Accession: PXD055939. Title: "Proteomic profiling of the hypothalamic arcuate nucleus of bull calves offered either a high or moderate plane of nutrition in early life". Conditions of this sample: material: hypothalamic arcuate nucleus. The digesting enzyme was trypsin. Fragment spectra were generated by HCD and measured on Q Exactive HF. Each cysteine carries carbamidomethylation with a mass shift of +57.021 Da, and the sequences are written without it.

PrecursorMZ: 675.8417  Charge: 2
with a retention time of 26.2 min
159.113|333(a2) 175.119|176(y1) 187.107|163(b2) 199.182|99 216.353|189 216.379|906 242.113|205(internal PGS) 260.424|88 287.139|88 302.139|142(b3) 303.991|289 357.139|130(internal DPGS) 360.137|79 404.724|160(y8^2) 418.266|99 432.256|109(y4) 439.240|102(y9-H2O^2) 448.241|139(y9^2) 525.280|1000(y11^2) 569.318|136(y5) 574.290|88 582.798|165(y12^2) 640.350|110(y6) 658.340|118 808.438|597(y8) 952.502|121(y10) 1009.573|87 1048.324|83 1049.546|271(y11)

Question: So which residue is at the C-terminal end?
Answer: R, arginine.

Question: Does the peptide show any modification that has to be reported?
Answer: None to report.

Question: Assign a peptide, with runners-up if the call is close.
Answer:
* SVDPGSPAAHSGLR (prob. 0.99)

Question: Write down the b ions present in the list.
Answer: b2 and b3.

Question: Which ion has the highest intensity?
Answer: mz=525.280; ion=y11^2; description=the last 11 residues (PGSPAAHSGLR), charge 2+

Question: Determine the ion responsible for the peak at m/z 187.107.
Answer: m/z 187.107 is identified as b2, representing the first 2 residues (SV), charge 1+.

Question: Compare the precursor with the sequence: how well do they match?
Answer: Theoretical m/z = 675.8417, thus error = +0.1 ppm.